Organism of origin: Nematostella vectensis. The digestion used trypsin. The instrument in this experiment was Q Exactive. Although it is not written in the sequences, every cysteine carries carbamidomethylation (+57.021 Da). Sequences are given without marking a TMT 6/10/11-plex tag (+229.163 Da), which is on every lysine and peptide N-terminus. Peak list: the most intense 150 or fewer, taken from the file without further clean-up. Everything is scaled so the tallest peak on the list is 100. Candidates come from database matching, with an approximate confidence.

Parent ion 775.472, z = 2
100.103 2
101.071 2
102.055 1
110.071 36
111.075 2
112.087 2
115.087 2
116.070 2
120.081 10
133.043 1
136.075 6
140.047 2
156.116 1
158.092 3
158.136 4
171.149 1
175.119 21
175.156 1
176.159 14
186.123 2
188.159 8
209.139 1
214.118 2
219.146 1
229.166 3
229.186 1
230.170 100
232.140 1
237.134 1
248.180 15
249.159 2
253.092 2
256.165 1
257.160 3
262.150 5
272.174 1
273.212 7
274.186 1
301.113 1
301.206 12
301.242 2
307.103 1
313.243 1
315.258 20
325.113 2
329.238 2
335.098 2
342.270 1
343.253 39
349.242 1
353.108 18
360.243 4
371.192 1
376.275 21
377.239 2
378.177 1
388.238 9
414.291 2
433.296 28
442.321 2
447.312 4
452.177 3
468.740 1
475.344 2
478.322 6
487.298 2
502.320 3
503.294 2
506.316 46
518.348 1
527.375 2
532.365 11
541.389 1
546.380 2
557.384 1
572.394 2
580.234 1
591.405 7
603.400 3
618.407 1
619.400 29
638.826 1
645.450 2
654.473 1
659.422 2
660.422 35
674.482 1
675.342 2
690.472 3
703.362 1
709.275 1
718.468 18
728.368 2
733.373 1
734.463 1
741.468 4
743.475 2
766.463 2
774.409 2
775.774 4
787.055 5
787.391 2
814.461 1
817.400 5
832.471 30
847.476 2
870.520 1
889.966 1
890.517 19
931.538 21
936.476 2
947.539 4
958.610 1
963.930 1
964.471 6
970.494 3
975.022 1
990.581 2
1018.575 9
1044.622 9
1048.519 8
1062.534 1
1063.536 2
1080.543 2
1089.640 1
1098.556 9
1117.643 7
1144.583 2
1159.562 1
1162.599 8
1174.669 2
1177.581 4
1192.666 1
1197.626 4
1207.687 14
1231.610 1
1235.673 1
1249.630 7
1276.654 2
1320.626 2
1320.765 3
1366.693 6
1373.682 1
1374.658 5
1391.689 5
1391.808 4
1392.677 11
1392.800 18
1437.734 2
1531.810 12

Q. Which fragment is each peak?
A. 376.275: y1, 433.296: y2, 532.365: y3, 603.400: y4, 660.422: y5, 832.471: y7, 931.538: y8, 1044.622: y9, 1207.687: y10, 343.253: b1, 506.316: b2, 619.400: b3, 718.468: b4, 890.517: b6, 947.539: b7, 1018.575: b8, 1117.643: b9, 1174.669: b10, 814.461: y7-H2O, 315.258: a1, 478.322: a2, 591.405: a3, 690.472: a4, 990.581: a8, 766.463: p-H2O++, 301.113: GDGA internal, 136.075: Imm-Y, 230.170: intact tag

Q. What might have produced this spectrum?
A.
  LYIVGDGAVGK - very strong, 99%